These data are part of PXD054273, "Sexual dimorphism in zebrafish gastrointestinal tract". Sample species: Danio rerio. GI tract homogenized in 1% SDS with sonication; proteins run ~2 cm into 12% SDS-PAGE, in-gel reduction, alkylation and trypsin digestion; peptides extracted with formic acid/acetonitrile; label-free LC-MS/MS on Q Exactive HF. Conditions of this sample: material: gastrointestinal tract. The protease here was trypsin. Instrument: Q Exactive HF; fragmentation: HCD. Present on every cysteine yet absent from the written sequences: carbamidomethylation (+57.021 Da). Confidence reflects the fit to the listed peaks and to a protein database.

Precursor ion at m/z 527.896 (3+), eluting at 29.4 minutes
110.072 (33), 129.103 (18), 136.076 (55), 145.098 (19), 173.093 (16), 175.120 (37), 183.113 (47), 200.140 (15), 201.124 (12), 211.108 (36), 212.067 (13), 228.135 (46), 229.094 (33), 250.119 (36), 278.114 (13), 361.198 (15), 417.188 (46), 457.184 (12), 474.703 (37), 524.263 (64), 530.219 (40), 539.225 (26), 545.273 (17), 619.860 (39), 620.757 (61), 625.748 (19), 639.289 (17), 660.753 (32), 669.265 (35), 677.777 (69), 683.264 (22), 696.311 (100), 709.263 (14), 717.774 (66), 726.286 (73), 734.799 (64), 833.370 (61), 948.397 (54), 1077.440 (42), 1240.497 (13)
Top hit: LNNYEDHGDYWR
Estimated probability: 0.99
Close rivals: -
PTMs: none | Chemical formula: C70H92N20O23 | Explained intensity: 76% | Protein: Angiotensin-converting enzyme (ace2, E7F9E5) | Location: 192-203 | Species: Danio rerio
Peak annotations:
110.072 33 Imm-H
129.103 18 none
136.076 55 Imm-Y
145.098 19 none
173.093 16 none
175.120 37 y1
183.113 47 none
200.140 15 a2
201.124 12 none
211.108 36 b2-NH3
212.067 13 none
228.135 46 b2
229.094 33 int. NN
250.119 36 int. NY-CO
278.114 13 int. NY
361.198 15 y2
417.188 46 y6^2
457.184 12 none
474.703 37 y7^2
524.263 64 y3
530.219 40 y8-H2O^2
539.225 26 y8^2
545.273 17 none
619.860 39 none
620.757 61 y9^2
625.748 19 none
639.289 17 y4
660.753 32 none
669.265 35 y10-NH3^2
677.777 69 y10^2
683.264 22 none
696.311 100 y5
709.263 14 none
717.774 66 none
726.286 73 y11-NH3^2
734.799 64 y11^2
833.370 61 y6
948.397 54 y7
1077.440 42 y8
1240.497 13 y9